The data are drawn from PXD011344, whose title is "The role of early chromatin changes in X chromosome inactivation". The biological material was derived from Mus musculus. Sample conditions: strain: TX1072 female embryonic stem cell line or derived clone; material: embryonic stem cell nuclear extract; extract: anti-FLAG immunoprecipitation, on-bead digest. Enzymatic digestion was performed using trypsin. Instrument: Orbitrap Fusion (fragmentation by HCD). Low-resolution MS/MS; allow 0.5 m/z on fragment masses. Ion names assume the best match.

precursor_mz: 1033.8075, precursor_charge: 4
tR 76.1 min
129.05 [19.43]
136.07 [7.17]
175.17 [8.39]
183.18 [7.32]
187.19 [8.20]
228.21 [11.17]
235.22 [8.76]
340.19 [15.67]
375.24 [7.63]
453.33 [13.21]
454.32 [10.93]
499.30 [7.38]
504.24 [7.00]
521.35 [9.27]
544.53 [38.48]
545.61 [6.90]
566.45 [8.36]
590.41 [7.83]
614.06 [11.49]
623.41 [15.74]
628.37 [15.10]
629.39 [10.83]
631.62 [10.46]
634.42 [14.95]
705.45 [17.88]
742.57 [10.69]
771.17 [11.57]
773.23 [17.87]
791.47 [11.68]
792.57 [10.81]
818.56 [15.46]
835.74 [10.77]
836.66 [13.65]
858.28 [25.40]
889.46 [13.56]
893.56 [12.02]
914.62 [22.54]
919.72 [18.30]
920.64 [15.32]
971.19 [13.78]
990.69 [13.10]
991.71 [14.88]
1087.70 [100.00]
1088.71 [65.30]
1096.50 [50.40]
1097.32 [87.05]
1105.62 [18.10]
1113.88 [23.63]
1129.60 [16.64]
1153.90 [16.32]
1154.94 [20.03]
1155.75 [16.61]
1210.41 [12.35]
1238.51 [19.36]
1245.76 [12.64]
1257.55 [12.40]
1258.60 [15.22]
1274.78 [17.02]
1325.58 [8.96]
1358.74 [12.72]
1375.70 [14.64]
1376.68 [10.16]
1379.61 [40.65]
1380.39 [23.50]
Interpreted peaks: y(1) 175.17; b(7)++ 375.24; y(5) or b(5) 521.35; y(11)++ 544.53; y(6) or b(6) 634.42; y(7) 705.45; y(8) 818.56; b(16)++ 858.28; y(9) 889.46; b(18)++ or y(19)-NH3++ 971.19; y(10) 990.69; y(11) 1087.70; y(11) iso1 1088.71; y(21)++ 1096.50; b(35)+++ or y(35)+++ 1238.51; b(13)-NH3 1358.74; b(13) 1375.70; b(13) iso1 1376.68; y(26)++ 1379.61
Rank 1: QGSFTIDKPSSNIPIELIPHINKQNSSVPTALALTSASR (90%)
Modifications: none
Molecular formula: C181H299N51O59
Intensity explained: 42%
Bonds covered: 10 of 38
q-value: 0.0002
From protein: Centrosomal protein of 170 kDa (Cep170, Q6A065)
Residues: 827-865
Observed mass: 4131.201 Da